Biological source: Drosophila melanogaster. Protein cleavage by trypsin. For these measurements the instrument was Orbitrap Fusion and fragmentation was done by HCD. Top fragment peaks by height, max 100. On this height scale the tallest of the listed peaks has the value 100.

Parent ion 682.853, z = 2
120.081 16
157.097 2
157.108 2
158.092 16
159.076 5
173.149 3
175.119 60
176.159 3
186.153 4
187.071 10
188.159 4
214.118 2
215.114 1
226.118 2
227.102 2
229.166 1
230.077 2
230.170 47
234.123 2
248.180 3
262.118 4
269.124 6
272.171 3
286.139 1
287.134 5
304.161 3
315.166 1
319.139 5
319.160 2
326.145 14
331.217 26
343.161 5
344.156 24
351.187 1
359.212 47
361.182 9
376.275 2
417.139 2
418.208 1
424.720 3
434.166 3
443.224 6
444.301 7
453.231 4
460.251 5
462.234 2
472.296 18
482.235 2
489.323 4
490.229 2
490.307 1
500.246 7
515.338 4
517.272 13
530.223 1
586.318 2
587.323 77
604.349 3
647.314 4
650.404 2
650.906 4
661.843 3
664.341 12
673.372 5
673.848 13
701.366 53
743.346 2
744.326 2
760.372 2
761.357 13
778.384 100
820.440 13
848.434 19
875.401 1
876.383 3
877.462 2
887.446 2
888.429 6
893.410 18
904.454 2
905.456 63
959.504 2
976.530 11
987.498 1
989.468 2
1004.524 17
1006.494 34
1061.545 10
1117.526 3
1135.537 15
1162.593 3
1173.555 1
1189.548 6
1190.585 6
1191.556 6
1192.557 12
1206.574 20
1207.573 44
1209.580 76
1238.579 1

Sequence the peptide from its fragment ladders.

The 2+ precursor at m/z 682.853 corresponds to a neutral mass of 1363.691 Da.

y series, C-terminal residue first, counted from water plus a proton (19.018):
y1 175.119: +156.101 = R
y2 304.161: +129.042 = E
y3 361.182: +57.021 = G
y4 460.251: +99.069 = V
y5 517.272: +57.021 = G
y6 664.341: +147.069 = F
y7 778.384: +114.043 = N
y8 893.410: +115.026 = D
y9 1006.494: +113.084 = L/I
The whole peptide (MH+) lies 358.20 above the last y ion, matching E with the terminal +229.16

Starting from a proton (1.007), the b series reads from the N-terminus:
b1 359.212: +358.205 = E with the terminal +229.16
b2 472.296: +113.084 = L/I
b3 587.323: +115.027 = D
b4 701.366: +114.043 = N
b5 848.434: +147.068 = F
b6 905.456: +57.022 = G
b7 1004.524: +99.068 = V
b8 1061.545: +57.021 = G
b9 1190.585: +129.040 = E
(MH+ - H2O) less the final b ion: 156.10 = R

(+229.16)-ELDNFGVGER, calculated mass 1363.693 Da, is the peptide that was matched. The masses do not tell L from I, so that choice is not read from the ladders.

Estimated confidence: 0.99
Ion assignments: imm. F at 120.081; int. GV at 157.097; y1-H2O at 157.108; y1-NH3 at 158.092; int. GE-CO at 159.076; y1 at 175.119; int. GE at 187.071; int. GVG at 214.118; int. DN at 230.077; cleaved tag at 230.170; int. NF-CO at 234.123; int. NF at 262.118; int. VGE at 286.139; y2-NH3 at 287.134; y2 at 304.161; int. NFG at 319.139; a1 at 331.217; int. LDN at 343.161; y3-NH3 at 344.156; b1 at 359.212; y3 at 361.182; int. NFGV at 418.208; int. DNFG at 434.166; y4-NH3 at 443.224; a2 at 444.301; y4 at 460.251; b2 at 472.296; int. LDNF at 490.229; y5-NH3 at 500.246; y5 at 517.272; b3 at 587.323; y6-NH3 at 647.314; y6 at 664.341; a4 at 673.372; precursor-H2O++ at 673.848; b4 at 701.366; y7-H2O at 760.372; y7-NH3 at 761.357; y7 at 778.384; a5 at 820.440; b5 at 848.434; y8-H2O at 875.401; y8-NH3 at 876.383; a6 at 877.462; b6-H2O at 887.446; b6-NH3 at 888.429; y8 at 893.410; b6 at 905.456; a7 at 976.530; b7-NH3 at 987.498; y9-NH3 at 989.468; b7 at 1004.524; y9 at 1006.494; b8 at 1061.545; a9 at 1162.593; b9-NH3 at 1173.555; b9 at 1190.585